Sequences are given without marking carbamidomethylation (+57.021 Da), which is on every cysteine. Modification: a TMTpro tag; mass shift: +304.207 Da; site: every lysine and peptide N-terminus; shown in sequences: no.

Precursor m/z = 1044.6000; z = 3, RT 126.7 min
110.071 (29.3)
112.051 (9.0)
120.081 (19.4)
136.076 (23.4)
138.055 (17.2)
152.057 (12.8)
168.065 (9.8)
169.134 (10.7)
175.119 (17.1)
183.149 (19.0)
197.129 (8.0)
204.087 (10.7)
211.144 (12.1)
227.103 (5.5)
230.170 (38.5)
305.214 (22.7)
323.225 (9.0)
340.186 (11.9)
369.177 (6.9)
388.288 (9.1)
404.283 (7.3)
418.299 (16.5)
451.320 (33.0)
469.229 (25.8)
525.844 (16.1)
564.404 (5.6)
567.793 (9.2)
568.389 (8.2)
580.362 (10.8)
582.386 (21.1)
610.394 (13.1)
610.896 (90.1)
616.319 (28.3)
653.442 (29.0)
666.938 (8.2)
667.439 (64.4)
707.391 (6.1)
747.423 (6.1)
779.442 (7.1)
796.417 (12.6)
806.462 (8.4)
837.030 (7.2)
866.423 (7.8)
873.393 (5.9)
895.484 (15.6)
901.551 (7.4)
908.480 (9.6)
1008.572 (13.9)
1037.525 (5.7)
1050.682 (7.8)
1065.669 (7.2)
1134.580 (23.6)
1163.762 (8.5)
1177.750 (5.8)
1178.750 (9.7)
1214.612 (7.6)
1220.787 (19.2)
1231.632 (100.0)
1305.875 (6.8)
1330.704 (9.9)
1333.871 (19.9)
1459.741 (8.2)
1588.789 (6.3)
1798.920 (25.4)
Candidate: LKAELGIPLEEVPPEEINYLTR
Assignment confidence: secure
PTMs: only the fixed ones | Calculated monoisotopic mass: 3130.7775 Da | Precursor error: +0.2 ppm | Backbone bonds with an ion: 14 of 21 | Organism: Homo sapiens
Labelled peaks:
110.071 (29.3) [?]
112.051 (9.0) [?]
120.081 (19.4) [?]
136.076 (23.4) [imm Y]
138.055 (17.2) [?]
152.057 (12.8) [?]
168.065 (9.8) [?]
169.134 (10.7) [int VP-CO]
175.119 (17.1) [y1]
183.149 (19.0) [int IP-CO]
197.129 (8.0) [int VP]
204.087 (10.7) [?]
211.144 (12.1) [int IP]
227.103 (5.5) [int PE]
230.170 (38.5) [?]
305.214 (22.7) [tag ion]
323.225 (9.0) [?]
340.186 (11.9) [int PLE]
369.177 (6.9) [?]
388.288 (9.1) [?]
404.283 (7.3) [?]
418.299 (16.5) [b1]
451.320 (33.0) [?]
469.229 (25.8) [int PLEE]
525.844 (16.1) [b4(2+)]
564.404 (5.6) [?]
567.793 (9.2) [y9(2+)]
568.389 (8.2) [?]
580.362 (10.8) [?]
582.386 (21.1) [b5(2+)]
610.394 (13.1) [?]
610.896 (90.1) [b6(2+)]
616.319 (28.3) [y10(2+)]
653.442 (29.0) [?]
666.938 (8.2) [?]
667.439 (64.4) [b7(2+)]
707.391 (6.1) [?]
747.423 (6.1) [?]
779.442 (7.1) [y6]
796.417 (12.6) [?]
806.462 (8.4) [?]
837.030 (7.2) [b10(2+)]
866.423 (7.8) [?]
873.393 (5.9) [?]
895.484 (15.6) [?]
901.551 (7.4) [b11(2+)]
908.480 (9.6) [y7]
1008.572 (13.9) [?]
1037.525 (5.7) [y8]
1050.682 (7.8) [b4]
1065.669 (7.2) [?]
1134.580 (23.6) [y9]
1163.762 (8.5) [b5]
1177.750 (5.8) [?]
1178.750 (9.7) [?]
1214.612 (7.6) [y10-NH3]
1220.787 (19.2) [b6]
1231.632 (100.0) [y10]
1305.875 (6.8) [a7]
1330.704 (9.9) [y11]
1333.871 (19.9) [b7]
1459.741 (8.2) [y12]
1588.789 (6.3) [y13]
1798.920 (25.4) [y15]

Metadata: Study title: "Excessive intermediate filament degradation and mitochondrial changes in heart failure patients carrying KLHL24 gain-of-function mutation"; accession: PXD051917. The biological material was derived from Homo sapiens. Peptides were produced with trypsin as the protease. Acquisition: HCD on Orbitrap Exploris 480.